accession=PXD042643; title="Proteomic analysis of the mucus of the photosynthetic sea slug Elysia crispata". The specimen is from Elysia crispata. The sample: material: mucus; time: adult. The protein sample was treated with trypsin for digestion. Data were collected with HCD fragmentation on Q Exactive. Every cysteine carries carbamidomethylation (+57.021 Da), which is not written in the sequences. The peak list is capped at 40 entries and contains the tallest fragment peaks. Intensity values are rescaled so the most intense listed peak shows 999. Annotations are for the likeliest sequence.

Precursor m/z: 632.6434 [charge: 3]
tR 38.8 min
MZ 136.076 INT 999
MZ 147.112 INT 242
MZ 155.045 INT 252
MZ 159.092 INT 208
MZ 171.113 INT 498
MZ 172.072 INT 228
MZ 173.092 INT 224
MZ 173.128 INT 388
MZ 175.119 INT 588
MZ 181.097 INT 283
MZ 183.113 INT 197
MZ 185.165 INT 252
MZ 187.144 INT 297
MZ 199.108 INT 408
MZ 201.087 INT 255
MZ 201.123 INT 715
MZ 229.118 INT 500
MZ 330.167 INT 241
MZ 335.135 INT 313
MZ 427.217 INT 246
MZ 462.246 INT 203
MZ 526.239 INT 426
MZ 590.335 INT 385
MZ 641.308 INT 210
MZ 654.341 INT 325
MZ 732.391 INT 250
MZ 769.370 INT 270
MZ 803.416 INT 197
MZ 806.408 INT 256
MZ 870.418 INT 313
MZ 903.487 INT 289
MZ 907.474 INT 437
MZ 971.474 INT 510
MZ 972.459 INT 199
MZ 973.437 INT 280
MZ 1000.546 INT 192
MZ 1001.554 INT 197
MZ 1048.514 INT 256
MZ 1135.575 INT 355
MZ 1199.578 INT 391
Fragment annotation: 175.119 y1, 526.239 y4, 654.341 y5, 769.370 y6, 870.418 y7, 971.474 y8, 1199.578 y10, 172.072 b2, 462.246 y4-CH4SO, 1135.575 y10-CH4SO, 641.308 y11-NH3++, 155.045 b2-NH3, 330.167 int(TVE)
Proposed peptides:
1) GNPTVEVDLTTDKGM[Oxidation]FR 99%
Modified residues: oxidation on M15 | Mass error: -0.6 ppm | Share of listed intensity explained: 32% | Species: Elysia crispata | Observed mass: 1894.908 Da | Residues whose order the peaks leave open: G1-N2, P3-V7, D8-L9, G14-F16